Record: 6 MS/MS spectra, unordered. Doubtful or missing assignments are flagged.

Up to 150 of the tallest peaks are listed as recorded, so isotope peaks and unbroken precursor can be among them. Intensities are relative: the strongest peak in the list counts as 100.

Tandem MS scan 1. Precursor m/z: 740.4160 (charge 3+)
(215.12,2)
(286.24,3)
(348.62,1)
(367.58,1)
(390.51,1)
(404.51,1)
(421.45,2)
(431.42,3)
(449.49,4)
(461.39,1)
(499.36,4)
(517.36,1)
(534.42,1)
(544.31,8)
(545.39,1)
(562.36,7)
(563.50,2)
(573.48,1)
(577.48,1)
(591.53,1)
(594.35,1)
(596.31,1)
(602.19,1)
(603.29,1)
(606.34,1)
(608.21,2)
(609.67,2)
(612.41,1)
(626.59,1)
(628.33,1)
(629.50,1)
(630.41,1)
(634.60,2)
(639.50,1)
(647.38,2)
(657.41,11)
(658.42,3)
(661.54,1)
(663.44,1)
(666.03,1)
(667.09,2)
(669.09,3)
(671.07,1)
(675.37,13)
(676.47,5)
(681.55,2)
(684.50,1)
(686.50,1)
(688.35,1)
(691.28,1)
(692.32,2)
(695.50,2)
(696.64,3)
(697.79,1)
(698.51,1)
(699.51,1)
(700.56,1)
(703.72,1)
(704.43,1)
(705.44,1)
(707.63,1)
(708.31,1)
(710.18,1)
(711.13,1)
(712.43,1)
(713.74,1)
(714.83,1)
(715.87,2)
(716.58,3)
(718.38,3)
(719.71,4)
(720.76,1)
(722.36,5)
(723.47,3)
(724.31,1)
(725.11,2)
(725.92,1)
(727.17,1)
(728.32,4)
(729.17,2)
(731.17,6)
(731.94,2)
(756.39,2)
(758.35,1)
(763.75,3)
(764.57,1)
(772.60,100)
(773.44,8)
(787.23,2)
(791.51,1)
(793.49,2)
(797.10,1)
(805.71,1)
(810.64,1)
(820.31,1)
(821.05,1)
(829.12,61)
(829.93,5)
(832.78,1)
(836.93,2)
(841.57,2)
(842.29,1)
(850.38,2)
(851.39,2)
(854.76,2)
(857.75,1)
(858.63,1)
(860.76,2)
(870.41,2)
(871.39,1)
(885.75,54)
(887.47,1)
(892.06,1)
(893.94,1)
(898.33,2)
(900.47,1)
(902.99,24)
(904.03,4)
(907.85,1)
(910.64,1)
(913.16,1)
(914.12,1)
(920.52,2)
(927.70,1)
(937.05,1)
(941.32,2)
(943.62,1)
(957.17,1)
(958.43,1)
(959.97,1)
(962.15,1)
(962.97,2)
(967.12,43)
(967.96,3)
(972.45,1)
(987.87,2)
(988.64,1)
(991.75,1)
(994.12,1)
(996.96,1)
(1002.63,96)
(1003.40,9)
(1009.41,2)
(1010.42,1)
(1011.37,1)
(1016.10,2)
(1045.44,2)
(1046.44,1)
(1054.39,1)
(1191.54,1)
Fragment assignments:
y4: 499.36
y15(2+): 829.12
y16(2+): 885.75
y17(2+): 967.12
y18(2+): 1002.63
b3: 286.24
b4: 449.49
b5: 562.36
b6: 675.37
b4-18: 431.42
b5-18: 544.31
b6-18: 657.41
b7 or y14(2+): 772.60
b5-18 isotope: 545.39
b5 isotope: 563.50
b6-18 isotope: 658.42
b6 isotope: 676.47
Proposed peptides:
1) TLAYLLPAAIHIANQEPLNR selected as M+1 0.99
Modifications: none | Cleavages seen: 6 of 19 | Taxon: Bemisia tabaci

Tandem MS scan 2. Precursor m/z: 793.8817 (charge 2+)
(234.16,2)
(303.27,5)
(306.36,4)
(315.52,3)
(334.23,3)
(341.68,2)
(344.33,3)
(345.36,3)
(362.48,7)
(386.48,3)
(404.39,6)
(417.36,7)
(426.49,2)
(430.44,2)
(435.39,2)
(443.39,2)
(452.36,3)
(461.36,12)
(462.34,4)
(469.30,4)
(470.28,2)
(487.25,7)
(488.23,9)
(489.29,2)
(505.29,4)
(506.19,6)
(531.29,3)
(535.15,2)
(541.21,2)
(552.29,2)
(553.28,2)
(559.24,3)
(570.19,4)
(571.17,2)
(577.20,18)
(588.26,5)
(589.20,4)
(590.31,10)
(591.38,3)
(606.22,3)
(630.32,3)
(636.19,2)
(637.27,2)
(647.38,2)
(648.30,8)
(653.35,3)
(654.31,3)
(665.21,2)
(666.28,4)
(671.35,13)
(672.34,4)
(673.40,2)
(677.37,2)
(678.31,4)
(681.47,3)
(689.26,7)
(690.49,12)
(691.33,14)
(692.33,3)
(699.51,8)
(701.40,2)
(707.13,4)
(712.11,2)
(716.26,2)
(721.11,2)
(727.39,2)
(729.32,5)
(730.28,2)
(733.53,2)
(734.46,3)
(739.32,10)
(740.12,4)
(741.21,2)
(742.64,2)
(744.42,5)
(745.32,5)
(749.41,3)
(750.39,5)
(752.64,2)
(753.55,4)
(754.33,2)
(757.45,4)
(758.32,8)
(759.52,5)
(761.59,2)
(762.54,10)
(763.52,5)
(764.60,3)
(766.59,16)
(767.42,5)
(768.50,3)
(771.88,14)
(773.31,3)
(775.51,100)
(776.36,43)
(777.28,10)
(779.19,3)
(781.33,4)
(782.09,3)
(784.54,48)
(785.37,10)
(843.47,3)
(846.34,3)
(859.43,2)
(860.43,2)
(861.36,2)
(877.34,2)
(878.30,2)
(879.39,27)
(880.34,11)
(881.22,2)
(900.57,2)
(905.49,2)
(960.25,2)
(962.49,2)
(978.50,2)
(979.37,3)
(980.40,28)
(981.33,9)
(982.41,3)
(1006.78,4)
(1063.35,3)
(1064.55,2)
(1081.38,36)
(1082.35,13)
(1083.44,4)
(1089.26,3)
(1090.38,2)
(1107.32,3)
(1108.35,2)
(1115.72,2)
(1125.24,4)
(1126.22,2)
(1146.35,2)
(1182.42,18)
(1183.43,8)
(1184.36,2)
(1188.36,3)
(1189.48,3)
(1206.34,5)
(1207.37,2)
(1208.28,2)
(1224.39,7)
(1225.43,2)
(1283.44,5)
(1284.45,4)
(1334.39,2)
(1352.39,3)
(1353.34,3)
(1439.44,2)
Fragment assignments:
y2: 234.16
y4: 461.36
y5: 590.31
y6: 691.33
y8: 879.39
y9: 980.40
y10: 1081.38
y11: 1182.42
y13(2+): 699.51
b5: 505.29
b6: 606.22
y9-18: 962.49
y13-18(2+): 690.49
b5-18: 487.25
b5-17: 488.23
b6-18: 588.26
b7-18: 689.26
b9-18: 877.34
b10-17: 979.37
parent-18(2+): 784.54
y4 isotope: 462.34
b5-17 isotope: 489.29
y5 isotope: 591.38
y6 isotope: 692.33
y8 isotope: 880.34
y9 isotope: 981.33
y10 isotope: 1082.35
y11 isotope: 1183.43
Proposed peptides:
1) TSNTTTTSTTEVQSK selected as M+1 0.99
Modifications: none | Cleavages seen: 9 of 14 | Taxon: Bemisia tabaci

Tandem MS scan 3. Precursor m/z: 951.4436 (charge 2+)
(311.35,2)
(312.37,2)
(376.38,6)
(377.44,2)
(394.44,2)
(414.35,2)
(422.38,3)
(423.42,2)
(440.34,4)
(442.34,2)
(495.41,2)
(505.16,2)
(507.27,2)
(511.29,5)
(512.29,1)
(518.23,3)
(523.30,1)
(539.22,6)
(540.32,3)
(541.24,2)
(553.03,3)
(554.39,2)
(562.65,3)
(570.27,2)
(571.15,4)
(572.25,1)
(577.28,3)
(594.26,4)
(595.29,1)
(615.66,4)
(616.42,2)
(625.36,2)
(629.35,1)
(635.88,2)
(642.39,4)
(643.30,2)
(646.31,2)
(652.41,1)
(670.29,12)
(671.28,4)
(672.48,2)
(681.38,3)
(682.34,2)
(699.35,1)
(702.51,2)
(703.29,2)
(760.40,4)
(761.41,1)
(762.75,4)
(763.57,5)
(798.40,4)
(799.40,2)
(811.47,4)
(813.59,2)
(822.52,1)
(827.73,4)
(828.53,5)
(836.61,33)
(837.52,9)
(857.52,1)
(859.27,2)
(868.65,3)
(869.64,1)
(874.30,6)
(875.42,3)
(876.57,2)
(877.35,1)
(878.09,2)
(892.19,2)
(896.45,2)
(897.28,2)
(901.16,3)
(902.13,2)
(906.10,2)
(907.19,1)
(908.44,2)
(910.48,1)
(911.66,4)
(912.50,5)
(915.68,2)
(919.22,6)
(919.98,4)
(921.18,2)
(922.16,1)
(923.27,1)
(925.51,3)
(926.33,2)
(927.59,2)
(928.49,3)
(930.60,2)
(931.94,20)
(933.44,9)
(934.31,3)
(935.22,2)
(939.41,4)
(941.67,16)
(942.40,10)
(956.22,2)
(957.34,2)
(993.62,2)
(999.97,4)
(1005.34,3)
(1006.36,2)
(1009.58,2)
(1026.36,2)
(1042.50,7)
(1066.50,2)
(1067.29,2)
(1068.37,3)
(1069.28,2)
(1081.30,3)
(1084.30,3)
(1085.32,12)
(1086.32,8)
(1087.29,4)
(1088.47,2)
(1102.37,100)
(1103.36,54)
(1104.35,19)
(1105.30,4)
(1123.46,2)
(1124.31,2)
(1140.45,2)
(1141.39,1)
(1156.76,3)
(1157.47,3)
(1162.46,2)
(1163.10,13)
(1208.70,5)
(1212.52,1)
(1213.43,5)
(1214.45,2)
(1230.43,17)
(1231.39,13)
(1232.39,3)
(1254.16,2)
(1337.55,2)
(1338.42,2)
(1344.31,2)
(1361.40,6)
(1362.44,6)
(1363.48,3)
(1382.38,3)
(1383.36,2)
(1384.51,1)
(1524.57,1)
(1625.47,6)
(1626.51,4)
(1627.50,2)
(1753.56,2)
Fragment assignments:
y4: 518.23
y6: 760.40
y7: 874.30
y8: 1005.34
y9: 1102.37
y10: 1230.43
y11: 1361.40
y11(2+): 681.38
y13(2+): 836.61
b4: 539.22
b5: 670.29
b6: 798.40
b9: 1140.45
b11: 1382.38
b13: 1625.47
y9-18: 1084.30
y9-17: 1085.32
y10-17: 1213.43
a4: 511.29
parent-18(2+): 941.67
parent-17(2+): 942.40
b4 isotope: 540.32
b5 isotope: 671.28
y6 isotope: 761.41
y7 isotope: 875.42
y8 isotope: 1006.36
y9-17 isotope: 1086.32
y9 isotope: 1103.36
b9 isotope: 1141.39
y10-17 isotope: 1214.45
y10 isotope: 1231.39
y11 isotope: 1362.44
b11 isotope: 1383.36
b13 isotope: 1626.51
Proposed peptides:
1) VEFYMKPMNNQNEQK selected as M+2 0.99
Modifications: none | Cleavages seen: 9 of 14

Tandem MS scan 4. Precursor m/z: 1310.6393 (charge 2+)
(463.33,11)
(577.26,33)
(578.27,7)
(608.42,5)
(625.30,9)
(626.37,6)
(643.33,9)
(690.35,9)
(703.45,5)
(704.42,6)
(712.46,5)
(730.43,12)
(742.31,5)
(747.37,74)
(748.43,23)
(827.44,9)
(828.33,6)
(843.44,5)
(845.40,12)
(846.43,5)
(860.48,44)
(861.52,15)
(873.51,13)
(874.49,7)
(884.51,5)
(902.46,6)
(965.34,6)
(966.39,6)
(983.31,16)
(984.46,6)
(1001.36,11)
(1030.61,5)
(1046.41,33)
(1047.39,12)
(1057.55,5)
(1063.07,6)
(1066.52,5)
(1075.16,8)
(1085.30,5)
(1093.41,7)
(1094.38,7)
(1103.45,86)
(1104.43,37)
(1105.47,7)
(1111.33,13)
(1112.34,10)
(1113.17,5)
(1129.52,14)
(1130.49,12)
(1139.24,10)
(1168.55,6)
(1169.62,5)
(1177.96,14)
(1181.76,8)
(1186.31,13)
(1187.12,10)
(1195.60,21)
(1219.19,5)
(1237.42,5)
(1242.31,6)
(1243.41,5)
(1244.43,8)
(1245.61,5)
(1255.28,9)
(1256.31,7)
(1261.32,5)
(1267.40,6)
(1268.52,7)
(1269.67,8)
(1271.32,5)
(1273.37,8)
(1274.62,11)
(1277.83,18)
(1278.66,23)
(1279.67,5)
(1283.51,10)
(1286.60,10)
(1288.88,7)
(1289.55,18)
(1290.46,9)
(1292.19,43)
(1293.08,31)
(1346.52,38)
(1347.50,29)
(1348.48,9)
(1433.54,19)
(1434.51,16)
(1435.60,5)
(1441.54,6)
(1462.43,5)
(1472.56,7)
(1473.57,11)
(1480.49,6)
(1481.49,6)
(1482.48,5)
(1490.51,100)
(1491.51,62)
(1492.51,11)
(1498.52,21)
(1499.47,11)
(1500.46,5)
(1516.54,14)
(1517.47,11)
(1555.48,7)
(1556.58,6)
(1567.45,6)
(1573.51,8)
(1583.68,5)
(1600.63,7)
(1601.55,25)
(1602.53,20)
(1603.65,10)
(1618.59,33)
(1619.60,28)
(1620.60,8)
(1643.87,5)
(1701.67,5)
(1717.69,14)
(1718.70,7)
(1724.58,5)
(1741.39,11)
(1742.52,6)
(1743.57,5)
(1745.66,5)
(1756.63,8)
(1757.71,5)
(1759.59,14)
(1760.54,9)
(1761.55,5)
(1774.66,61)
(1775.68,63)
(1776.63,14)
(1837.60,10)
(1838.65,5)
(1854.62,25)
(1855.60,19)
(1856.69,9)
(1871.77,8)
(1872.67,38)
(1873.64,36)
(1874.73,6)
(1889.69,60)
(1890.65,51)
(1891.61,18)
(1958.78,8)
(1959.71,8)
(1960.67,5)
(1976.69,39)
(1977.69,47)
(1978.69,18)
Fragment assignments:
y5: 577.26
y6: 690.35
y7: 747.37
y8: 860.48
y9: 1046.41
y10: 1103.45
y11: 1289.55
y12: 1346.52
y13: 1433.54
y14: 1490.51
y15: 1618.59
y16: 1717.69
y17: 1774.66
y18: 1889.69
y19: 1976.69
y23(2+): 1195.60
b6: 643.33
b8: 845.40
b10: 1001.36
b11: 1129.52
b12: 1186.31
b13: 1273.37
b15: 1516.54
b16: 1573.51
b17: 1759.59
b18: 1872.67
y14-18: 1472.56
y14-17: 1473.57
y15-18: 1600.63
y15-17: 1601.55
y17-18: 1756.63
y18-18: 1871.77
y19-18: 1958.78
b6-18: 625.30
b10-18: 983.31
b11-18: 1111.33
b13-18: 1255.28
b15-18: 1498.52
b16-18: 1555.48
b18-18: 1854.62
y5 isotope: 578.27
y7 isotope: 748.43
b8 isotope: 846.43
y8 isotope: 861.52
y9 isotope: 1047.39
y10 isotope: 1104.43
b11 isotope: 1130.49
b12 isotope: 1187.12
y11 isotope: 1290.46
y12 isotope: 1347.50
y13 isotope: 1434.51
y14 isotope: 1491.51
b15 isotope: 1517.47
y15-17 isotope: 1602.53
y15 isotope: 1619.60
y16 isotope: 1718.70
b17 isotope: 1760.54
y17 isotope: 1775.68
b18-18 isotope: 1855.60
b18 isotope: 1873.64
y18 isotope: 1890.65
y19 isotope: 1977.69
Proposed peptides:
1) TQLQTASN[Deamidated]GVQGSGWGWLGINSQTK selected as M+1 0.90
Modifications: deamidation on N8 | Cleavages seen: 16 of 24

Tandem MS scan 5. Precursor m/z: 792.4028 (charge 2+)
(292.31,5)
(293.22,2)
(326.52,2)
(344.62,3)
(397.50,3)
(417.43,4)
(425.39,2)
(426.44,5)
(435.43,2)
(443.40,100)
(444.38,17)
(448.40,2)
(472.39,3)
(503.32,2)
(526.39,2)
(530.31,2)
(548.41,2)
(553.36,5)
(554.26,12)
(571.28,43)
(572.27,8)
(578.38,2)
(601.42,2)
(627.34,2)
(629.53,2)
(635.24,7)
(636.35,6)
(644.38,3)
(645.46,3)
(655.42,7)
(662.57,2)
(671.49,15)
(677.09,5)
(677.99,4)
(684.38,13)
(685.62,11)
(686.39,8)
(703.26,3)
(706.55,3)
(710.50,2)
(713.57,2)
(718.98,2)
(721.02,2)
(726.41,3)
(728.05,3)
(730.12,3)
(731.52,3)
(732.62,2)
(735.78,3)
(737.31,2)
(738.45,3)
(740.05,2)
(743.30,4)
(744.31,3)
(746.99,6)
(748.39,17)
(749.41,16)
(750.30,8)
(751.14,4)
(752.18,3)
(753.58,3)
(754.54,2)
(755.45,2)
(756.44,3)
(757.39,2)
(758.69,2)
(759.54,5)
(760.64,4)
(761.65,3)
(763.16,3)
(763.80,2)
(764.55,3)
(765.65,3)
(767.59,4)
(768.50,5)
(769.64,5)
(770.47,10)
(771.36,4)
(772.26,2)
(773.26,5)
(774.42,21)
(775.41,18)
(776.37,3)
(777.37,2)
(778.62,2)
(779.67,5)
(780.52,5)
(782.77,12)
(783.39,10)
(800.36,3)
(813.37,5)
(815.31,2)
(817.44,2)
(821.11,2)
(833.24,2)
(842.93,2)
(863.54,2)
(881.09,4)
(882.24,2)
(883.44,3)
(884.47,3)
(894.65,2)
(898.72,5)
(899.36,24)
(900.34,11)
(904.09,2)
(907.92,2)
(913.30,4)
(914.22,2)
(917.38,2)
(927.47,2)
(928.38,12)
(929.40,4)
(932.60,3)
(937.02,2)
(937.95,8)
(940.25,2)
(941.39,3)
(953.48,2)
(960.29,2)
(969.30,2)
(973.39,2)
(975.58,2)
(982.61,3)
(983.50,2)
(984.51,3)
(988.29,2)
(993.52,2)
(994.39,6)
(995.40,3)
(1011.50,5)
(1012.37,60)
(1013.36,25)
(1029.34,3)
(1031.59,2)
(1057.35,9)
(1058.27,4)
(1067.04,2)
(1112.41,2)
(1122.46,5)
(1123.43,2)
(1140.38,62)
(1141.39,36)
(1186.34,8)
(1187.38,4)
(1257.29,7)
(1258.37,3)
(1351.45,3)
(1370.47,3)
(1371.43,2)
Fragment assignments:
y4: 443.40
y5: 571.28
y6: 684.38
y7: 813.37
y8: 928.38
y9: 1057.35
y10: 1186.34
b5: 526.39
b6: 655.42
b7: 770.47
b8: 899.36
b9: 1012.37
b10: 1140.38
y5-17: 554.26
b10-18: 1122.46
a6: 627.34
parent-18(2+): 782.77
y4 isotope: 444.38
y5 isotope: 572.27
b7 isotope: 771.36
b8 isotope: 900.34
y8 isotope: 929.40
b9 isotope: 1013.36
y9 isotope: 1058.27
b10 isotope: 1141.39
y10 isotope: 1187.38
Proposed peptides:
1) VILAEEDEIQPNGR selected as M+1 0.99
Modifications: none | Cleavages seen: 7 of 13 | Taxon: Bemisia tabaci

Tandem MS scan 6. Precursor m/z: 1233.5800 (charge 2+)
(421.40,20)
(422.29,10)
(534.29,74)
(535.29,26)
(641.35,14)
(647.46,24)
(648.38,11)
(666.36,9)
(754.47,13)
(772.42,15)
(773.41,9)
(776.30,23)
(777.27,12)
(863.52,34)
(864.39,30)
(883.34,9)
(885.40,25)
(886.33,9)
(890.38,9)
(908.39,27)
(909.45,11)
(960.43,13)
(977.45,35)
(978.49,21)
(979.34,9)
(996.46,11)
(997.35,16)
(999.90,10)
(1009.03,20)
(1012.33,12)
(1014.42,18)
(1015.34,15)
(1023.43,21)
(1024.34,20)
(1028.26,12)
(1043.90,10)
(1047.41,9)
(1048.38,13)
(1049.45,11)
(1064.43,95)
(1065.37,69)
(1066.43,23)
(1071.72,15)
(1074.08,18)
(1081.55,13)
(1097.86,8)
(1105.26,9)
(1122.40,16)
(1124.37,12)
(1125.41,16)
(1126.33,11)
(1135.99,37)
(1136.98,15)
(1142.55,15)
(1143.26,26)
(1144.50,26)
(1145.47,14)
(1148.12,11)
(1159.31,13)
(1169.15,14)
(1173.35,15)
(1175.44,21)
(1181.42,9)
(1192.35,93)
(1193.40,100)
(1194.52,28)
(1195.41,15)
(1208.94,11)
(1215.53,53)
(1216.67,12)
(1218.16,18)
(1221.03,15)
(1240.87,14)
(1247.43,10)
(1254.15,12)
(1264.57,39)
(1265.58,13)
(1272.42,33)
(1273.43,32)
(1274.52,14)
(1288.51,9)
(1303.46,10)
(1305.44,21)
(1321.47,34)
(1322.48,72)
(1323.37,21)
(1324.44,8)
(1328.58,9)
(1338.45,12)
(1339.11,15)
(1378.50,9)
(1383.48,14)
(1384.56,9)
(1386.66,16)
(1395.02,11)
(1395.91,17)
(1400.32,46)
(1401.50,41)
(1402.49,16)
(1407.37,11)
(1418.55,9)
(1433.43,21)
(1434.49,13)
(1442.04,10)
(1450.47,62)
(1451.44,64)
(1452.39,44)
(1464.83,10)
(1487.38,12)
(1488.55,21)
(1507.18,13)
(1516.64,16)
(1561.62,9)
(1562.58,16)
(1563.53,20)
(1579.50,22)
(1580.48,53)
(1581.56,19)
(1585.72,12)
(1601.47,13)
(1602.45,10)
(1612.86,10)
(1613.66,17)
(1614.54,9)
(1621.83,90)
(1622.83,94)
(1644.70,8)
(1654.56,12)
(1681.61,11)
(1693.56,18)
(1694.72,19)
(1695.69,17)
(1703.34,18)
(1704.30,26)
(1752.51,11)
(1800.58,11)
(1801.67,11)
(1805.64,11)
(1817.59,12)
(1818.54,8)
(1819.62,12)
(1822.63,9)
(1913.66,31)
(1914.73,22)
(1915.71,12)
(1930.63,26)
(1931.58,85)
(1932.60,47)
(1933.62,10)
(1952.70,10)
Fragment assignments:
y4: 534.29
y6: 776.30
y7: 863.52
y8: 977.45
y9: 1064.43
y10: 1193.40
y11: 1322.48
y12: 1451.44
y13: 1580.48
y14: 1693.56
y15: 1822.63
b7: 772.42
b8: 885.40
b9: 1014.42
b11: 1272.42
b13: 1488.55
b17: 1931.58
y9-17: 1047.41
b9-18: 996.46
b10-18: 1125.41
b12-18: 1383.48
b16-18: 1800.58
b17-18: 1913.66
y4 isotope: 535.29
b7 isotope: 773.41
y6 isotope: 777.27
b8 isotope: 886.33
y8 isotope: 978.49
b9 isotope: 1015.34
y9 isotope: 1065.37
b10-18 isotope: 1126.33
y10 isotope: 1194.52
b11 isotope: 1273.43
y11 isotope: 1323.37
b12-18 isotope: 1384.56
y12 isotope: 1452.39
y13 isotope: 1581.56
y14 isotope: 1694.72
b17 isotope: 1932.60
Proposed peptides:
1) ISALEEELEEEQ[Deamidated]SNSEILMDR selected as M+1 0.45
2) ISALEEELEEEQSNSEILMDR selected as M+2 0.25
3) ISALEEELEEEQSN[Deamidated]SEILMDR selected as M+1 0.20
Taxon: Bemisia tabaci

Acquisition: The biological source of the sample is Bemisia tabaci. Whole-body proteomes of nine laboratory-reared whitefly populations from two cryptic species (MEAM1 and MED) differing in their ability to transmit Tomato yellow leaf curl virus were compared. The aim was to find insect and bacterial symbiont proteins associated with efficient virus transmission, with three biological and three technical replicates per population. Sample conditions: material: whole adult insects; medium: cotton seedlings. Cleaved with trypsin. Run on LTQ Orbitrap Velos. Fragments were measured at unit resolution, so match them within 0.5 m/z.